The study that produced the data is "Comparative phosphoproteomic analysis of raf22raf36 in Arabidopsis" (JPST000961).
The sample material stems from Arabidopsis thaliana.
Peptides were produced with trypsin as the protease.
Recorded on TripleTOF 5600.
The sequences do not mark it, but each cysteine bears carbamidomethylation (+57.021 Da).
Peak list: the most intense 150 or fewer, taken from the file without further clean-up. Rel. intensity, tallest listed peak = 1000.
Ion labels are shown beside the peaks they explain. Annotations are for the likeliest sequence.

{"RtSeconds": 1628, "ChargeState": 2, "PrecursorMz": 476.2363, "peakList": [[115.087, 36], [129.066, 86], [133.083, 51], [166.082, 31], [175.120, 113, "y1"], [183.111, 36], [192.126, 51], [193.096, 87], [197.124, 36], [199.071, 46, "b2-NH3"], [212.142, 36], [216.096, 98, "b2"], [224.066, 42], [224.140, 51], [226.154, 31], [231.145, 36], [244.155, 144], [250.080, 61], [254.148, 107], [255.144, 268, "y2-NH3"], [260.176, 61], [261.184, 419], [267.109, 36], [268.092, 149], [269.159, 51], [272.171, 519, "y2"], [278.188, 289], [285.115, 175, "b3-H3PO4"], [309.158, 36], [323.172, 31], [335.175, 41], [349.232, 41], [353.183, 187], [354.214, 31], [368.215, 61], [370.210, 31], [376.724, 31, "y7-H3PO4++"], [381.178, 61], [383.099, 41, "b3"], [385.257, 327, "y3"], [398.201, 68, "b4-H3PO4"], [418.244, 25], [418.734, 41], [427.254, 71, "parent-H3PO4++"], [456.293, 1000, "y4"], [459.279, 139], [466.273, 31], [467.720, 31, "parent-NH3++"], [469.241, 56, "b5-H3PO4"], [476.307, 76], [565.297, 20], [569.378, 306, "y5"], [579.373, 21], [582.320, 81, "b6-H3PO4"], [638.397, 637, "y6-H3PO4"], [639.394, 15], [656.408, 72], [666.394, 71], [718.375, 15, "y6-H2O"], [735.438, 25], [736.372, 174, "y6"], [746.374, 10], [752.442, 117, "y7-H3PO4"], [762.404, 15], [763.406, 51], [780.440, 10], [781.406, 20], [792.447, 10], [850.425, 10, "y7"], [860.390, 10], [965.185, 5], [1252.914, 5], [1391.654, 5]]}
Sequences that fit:
* TNS(+79.97)LALPR | very strong, 99%
Modifications: phosphorylation on S3
Elemental formula: C37H67N12O15P
Mass error: -0.6 ppm
Backbone bonds with an ion: 7 of 7
Precursor neutral mass: 950.458 Da